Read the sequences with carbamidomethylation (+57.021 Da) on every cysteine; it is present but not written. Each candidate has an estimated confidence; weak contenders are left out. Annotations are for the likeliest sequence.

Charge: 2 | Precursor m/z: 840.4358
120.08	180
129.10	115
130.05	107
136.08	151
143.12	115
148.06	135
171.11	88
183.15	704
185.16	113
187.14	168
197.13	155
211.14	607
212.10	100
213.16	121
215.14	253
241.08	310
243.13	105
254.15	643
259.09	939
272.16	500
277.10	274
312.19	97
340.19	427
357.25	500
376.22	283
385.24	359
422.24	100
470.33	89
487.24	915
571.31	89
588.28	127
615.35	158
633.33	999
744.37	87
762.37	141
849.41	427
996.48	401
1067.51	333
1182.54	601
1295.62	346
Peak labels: 120.08 (immonium F) | 129.10 (y1-H2O) | 143.12 (internal GL-CO) | 171.11 (internal GL) | 187.14 (a2) | 197.13 (b2-H2O) | 212.10 (internal PN) | 215.14 (b2) | 254.15 (b3-H2O) | 272.16 (b3) | 357.25 (a4) | 385.24 (b4) | 633.33 (y5) | 744.37 (y6-H2O) | 762.37 (y6) | 849.41 (y7) | 996.48 (y8) | 1067.51 (y9) | 1182.54 (y10) | 1295.62 (y11)
Sequences that fit:
1. LTGLLDAFSEPNFQK | very strong, 99%
Mods: none; Formula: C77H118N18O24; Calculated monoisotopic mass: 1678.8566 Da; Error: +0.2 ppm; Matched intensity: 53%; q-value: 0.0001; Measured neutral mass: 1678.857 Da

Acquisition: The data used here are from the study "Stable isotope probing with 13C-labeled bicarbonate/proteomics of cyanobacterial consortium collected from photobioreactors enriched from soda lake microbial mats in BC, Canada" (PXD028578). The sample: organism: cyanobacterial consortium (Candidatus Phormidium alkaliphilum with heterotrophic bacteria); material: cell pellet; treatment: 13C-bicarbonate (2% 13C); setting: stirred photobioreactor, 16:8 h light:dark. Protease for the digest: trypsin. These are HCD spectra acquired on Q Exactive.